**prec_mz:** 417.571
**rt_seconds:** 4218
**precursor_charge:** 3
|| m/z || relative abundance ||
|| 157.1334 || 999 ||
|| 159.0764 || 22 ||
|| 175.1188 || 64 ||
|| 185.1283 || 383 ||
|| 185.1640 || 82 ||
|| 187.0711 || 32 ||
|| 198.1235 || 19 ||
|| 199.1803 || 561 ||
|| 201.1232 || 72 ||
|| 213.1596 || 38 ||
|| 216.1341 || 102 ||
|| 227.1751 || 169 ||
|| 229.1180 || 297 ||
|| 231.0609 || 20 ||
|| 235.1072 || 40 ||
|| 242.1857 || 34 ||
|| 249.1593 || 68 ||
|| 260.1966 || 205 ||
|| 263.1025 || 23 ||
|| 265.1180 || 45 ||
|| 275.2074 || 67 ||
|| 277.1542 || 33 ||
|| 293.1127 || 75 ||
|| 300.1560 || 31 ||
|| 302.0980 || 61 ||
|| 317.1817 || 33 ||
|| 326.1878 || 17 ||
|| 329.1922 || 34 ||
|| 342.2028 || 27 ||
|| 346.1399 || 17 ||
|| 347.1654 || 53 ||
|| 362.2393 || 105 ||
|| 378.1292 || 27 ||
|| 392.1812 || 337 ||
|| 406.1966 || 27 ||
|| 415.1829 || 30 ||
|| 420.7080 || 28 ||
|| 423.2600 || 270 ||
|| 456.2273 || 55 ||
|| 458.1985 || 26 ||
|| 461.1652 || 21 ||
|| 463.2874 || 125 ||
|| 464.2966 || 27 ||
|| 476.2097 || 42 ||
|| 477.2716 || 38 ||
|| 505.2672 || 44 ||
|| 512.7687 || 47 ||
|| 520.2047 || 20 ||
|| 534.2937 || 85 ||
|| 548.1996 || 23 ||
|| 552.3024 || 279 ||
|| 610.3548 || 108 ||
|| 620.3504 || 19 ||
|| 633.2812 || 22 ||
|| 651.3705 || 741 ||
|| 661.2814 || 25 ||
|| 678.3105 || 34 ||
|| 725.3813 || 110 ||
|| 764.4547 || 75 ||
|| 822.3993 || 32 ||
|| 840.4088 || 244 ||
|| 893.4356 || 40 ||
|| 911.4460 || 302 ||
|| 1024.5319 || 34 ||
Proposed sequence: IILADDFTSKK
Match confidence: 99%
Modified residues: none | Elemental formula: C57H95N13O18 | Backbone bonds with an ion: 8 of 10 | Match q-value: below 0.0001 | Protein match: fructose-bisphosphate aldolase (fda, Q5LS70) | Taxon: Ruegeria pomeroyi | Stretches of unproven order: none
Assigned peaks: 199.1803 [a2], 227.1751 [b2], 275.2074 [y2], 300.1560 [internal LAD], 302.0980 [internal ADD], 317.1817 [internal TSK], 362.2393 [y3], 378.1292 [internal DDF], 415.1829 [internal LADD], 420.7080 [y7^2+], 456.2273 [y8^2+], 463.2874 [y4], 512.7687 [y9^2+], 610.3548 [y5], 725.3813 [y6], 822.3993 [y7-H2O], 840.4088 [y7], 893.4356 [y8-H2O], 911.4460 [y8], 1024.5319 [y9]
Likely also present: ALVEYLK [z=2] - 185.1283 [b2], 260.1966 [y2], 423.2600 [y3], 552.3024 [y4], 651.3705 [y5], 764.4547 [y6]

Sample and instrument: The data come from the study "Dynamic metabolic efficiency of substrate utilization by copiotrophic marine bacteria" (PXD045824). The study's record names Alteromonas macleodii and Ruegeria pomeroyi DSS-3. Recorded for this sample: strain: DSS-3; material: cells; medium: glucose + acetate. Proteins were cut into peptides with trypsin. Instrument of acquisition: Orbitrap Fusion.